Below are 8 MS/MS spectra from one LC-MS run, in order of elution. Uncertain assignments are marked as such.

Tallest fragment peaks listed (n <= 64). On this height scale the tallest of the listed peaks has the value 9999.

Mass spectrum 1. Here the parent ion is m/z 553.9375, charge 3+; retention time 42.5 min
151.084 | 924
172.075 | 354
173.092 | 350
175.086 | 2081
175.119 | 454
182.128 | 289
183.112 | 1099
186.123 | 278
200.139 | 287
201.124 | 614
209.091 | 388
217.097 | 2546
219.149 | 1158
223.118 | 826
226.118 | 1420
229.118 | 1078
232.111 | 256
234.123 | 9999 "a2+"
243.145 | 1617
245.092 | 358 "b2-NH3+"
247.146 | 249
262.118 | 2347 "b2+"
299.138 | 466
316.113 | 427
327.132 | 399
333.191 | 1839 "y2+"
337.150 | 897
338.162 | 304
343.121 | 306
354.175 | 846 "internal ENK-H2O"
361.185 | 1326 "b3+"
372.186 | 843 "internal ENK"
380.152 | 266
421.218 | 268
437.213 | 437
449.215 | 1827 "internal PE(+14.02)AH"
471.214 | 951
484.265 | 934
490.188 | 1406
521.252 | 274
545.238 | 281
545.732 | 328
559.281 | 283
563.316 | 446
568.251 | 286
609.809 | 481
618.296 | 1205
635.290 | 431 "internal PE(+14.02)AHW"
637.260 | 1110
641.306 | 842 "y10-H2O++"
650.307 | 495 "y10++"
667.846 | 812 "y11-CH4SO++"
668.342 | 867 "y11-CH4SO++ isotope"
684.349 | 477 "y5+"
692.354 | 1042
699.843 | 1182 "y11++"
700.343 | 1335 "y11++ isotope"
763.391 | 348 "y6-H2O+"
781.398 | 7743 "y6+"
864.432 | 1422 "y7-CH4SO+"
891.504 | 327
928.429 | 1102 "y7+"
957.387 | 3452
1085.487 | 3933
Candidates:
1. NFVENKM(+15.99)PE(+14.02)AHWK (confidence 0.50)

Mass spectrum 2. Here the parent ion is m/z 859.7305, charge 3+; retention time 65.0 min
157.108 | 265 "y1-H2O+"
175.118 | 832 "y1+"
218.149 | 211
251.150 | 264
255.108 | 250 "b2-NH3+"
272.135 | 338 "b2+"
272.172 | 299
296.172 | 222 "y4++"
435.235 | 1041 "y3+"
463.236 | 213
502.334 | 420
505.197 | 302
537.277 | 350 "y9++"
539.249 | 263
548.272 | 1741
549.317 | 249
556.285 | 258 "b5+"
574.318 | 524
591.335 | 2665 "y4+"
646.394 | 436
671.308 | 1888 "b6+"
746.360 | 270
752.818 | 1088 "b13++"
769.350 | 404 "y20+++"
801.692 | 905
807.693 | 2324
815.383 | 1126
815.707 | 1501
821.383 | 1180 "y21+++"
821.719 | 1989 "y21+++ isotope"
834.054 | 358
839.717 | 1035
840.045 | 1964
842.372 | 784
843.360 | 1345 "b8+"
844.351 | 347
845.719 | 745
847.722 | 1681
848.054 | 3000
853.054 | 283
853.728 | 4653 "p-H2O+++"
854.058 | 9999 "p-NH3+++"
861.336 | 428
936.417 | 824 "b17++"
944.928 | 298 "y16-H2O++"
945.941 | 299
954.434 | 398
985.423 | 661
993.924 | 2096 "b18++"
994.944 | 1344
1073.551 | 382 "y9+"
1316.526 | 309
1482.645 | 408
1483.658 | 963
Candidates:
1. DRGINDGDYVYVDGNPVDRPYR and a sodium ion in place of a proton (+21.982 Da), position not fixed by the fragments (confidence 0.40)

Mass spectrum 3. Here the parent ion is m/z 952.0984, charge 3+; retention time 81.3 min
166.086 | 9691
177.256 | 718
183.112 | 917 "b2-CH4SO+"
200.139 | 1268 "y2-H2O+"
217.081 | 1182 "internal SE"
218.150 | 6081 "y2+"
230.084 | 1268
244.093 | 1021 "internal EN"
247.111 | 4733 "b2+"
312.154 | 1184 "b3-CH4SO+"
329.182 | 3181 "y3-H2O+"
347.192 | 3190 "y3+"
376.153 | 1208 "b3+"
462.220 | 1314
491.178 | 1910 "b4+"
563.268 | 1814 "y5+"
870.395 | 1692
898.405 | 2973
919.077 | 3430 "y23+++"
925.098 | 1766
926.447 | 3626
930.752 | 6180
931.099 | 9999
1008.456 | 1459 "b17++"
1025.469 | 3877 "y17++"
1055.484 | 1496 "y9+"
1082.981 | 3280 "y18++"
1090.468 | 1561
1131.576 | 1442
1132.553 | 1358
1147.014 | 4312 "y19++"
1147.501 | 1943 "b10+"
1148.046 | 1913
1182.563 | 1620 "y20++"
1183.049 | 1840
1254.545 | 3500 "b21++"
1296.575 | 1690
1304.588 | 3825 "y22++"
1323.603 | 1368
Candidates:
1. VM(+15.99)EDAKN(+0.98)VENDRYAFSEYISEEAK (confidence 0.85)
2. VM(+15.99)EDAKNVEN(+0.98)DRYAFSEYISEEAK (confidence 0.10)
The peaks do not settle the modification site.
Modifications: oxidation on M2 and deamidation on N7
Precursor error: +2.9 ppm
Cleavages seen: 13 of 23
Protein match: 2-oxoacid:ferredoxin oxidoreductase, beta subunit (forB, A0A0K2G8D4)
Residues: 250-273
Stretches of unproven order: V8-N10, D11-F15, S16-E17, Y18-I19, S20-E21, A23-K24

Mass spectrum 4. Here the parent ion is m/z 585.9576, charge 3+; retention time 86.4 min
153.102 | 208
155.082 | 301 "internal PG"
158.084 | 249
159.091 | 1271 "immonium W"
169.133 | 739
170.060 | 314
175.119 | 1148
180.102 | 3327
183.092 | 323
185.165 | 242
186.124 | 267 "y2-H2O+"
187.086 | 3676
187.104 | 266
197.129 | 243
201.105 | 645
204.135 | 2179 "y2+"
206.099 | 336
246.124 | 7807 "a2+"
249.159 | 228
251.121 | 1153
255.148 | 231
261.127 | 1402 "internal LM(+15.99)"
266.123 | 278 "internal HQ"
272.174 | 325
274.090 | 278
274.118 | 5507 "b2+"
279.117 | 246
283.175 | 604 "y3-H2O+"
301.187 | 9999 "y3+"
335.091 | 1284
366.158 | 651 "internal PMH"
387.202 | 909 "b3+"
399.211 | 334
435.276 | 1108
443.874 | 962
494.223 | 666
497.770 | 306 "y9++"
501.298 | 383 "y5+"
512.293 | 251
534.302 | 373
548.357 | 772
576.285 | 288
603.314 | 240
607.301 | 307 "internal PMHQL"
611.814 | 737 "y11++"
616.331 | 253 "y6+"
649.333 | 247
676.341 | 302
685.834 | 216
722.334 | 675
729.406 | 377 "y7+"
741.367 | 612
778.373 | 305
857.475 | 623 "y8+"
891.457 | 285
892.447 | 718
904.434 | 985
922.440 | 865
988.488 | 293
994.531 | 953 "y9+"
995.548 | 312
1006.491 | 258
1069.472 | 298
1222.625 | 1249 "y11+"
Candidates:
1. SWLM(+15.99)PMHQLDSLPGK (confidence 0.75)

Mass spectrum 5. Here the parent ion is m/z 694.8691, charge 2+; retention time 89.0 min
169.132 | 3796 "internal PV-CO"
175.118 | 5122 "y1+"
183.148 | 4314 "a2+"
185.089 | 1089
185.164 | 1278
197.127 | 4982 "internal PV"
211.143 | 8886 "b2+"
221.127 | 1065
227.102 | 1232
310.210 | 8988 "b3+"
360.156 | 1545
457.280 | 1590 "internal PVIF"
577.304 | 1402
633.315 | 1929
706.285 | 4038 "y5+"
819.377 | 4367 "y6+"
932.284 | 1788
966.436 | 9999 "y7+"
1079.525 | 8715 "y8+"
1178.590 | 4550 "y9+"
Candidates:
1. LPVIFIC(+57.02)E(+14.02)NNR (confidence 0.85)
Modifications: carbamidomethylation on C7 and methylation on E8
Precursor error: -3.3 ppm
Cleavages seen: 6 of 10
Protein match: Pyruvate dehydrogenase E1 component subunit alpha (pdhA, A0ABM8RN97)
Residues: 166-176
Stretches of unproven order: L1-P2, C7-N10

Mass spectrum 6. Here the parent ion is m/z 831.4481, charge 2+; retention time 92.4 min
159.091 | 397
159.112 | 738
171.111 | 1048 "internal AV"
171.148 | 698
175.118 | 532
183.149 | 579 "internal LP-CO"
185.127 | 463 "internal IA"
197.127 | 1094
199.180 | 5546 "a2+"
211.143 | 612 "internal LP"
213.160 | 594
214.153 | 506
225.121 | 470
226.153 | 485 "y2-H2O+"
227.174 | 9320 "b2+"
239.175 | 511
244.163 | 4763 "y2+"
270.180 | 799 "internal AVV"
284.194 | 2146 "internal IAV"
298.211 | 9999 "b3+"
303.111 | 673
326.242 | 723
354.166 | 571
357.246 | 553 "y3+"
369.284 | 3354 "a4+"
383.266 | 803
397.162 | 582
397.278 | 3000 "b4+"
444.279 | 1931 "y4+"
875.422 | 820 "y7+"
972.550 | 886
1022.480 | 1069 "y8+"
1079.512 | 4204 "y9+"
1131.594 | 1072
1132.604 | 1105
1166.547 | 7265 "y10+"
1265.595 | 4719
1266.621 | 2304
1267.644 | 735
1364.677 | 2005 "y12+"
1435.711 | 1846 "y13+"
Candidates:
1. LIAVVSGFC(+57.02)QE(+14.02)SLPK (confidence 0.90)
Modifications: carbamidomethylation on C9 and methylation on E11
Precursor error: -2.5 ppm
Cleavages seen: 10 of 14
Protein match: ATP citrate lyase, alpha subunit (aclA, D8PBJ2)
Residues: 253-267
Stretches of unproven order: C9-E11, P14-K15

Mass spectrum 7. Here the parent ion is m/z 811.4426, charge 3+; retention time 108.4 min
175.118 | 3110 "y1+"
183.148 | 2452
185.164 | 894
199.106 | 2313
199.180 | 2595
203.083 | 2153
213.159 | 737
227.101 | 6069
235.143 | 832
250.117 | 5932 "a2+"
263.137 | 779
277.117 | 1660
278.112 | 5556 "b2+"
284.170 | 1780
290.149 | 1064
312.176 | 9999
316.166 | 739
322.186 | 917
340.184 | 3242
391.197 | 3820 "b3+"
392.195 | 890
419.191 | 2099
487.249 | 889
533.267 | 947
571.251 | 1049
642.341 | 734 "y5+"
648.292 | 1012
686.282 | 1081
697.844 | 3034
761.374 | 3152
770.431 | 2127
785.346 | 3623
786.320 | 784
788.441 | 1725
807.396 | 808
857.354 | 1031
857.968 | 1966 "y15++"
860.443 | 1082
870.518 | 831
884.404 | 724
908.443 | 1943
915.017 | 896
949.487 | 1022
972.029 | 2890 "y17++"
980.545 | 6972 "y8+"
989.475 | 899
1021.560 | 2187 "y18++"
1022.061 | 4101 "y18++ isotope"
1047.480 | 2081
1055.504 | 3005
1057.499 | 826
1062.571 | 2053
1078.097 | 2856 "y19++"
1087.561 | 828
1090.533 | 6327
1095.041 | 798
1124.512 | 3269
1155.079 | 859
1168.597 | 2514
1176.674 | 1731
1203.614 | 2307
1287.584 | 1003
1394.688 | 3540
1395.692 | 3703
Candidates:
1. NYLVDLGKTEAILPIQEQIPR with a sodium ion in place of a proton (+21.982 Da); the site is not settled (confidence 0.40)

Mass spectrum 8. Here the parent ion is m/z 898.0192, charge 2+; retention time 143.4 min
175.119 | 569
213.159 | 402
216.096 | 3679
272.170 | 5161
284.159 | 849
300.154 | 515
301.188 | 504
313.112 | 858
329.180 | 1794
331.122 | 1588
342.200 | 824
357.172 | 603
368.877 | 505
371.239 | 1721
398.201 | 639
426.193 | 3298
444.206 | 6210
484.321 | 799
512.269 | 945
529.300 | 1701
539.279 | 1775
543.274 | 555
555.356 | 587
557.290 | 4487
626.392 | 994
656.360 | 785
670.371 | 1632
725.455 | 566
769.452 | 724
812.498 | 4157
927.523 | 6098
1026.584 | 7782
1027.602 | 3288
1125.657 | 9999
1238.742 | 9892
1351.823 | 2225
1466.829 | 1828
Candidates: not identified

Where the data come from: organism=Nitrospira marina Nb-295. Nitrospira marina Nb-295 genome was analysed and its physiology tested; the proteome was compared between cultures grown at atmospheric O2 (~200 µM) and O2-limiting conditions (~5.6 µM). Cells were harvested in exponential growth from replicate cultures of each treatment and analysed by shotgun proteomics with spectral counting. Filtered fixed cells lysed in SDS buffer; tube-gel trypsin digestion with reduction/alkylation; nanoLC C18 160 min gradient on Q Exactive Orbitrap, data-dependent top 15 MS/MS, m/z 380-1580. The sample: strain: Nb-295; material: cells. The peptides result from digestion with trypsin. Measured on Q Exactive.